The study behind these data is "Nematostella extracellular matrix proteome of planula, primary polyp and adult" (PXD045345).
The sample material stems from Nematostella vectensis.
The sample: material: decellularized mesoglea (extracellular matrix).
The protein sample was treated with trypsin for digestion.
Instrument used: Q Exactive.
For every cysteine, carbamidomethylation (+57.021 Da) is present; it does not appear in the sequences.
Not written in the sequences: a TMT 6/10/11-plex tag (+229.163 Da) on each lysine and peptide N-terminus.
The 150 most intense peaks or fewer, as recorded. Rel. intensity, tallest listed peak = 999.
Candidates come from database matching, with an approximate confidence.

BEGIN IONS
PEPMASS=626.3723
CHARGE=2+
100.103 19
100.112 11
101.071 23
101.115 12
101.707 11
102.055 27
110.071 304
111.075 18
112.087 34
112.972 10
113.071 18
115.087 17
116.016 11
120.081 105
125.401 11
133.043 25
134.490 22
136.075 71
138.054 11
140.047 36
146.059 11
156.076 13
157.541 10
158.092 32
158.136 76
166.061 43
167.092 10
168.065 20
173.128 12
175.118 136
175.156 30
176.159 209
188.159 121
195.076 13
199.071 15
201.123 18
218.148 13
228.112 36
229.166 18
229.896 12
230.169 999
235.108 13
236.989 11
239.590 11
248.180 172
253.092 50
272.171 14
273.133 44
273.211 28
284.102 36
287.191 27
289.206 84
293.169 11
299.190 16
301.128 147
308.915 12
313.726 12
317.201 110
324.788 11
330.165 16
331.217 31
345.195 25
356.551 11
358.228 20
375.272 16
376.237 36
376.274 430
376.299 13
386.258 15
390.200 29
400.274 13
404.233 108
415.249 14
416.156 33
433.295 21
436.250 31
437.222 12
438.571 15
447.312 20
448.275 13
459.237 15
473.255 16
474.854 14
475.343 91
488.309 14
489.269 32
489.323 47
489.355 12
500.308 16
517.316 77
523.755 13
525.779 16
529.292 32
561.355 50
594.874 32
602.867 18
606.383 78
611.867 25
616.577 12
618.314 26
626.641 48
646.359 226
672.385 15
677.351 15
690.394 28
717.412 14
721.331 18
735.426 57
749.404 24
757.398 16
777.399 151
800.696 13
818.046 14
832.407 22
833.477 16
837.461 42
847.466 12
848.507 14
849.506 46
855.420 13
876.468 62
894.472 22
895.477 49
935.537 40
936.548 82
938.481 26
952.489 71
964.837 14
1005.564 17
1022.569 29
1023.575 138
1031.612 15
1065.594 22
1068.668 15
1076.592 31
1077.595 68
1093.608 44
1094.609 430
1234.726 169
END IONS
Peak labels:
376.27	y1 +K
475.34	y2 +V
606.38	y3 +M
735.43	y4 +E
848.51	y5 +L
935.54	y6 +S
317.20	b1 +S
404.23	b2 +S
517.32	b3 +L
646.36	b4 +E
777.40	b5 +M
876.47	b6 +V
717.41	y4-H2O
289.21	a1
376.24	a2
489.32	a3
749.40	a5
330.17	SLE internal
102.06	imm. E
230.17	tag ion
Best match: SSLEMVK
Match probability: 0.99
Could also be: none
Elemental formula: C49[13C]8H100N10[15N]2O16S | Calculated mass: 1250.7310 Da | Precursor mass error: -0.8 ppm | Intensity explained: 38% | Bond coverage: 6 of 6 | Protein's organism: Nematostella vectensis | Neutral mass: 1250.730 Da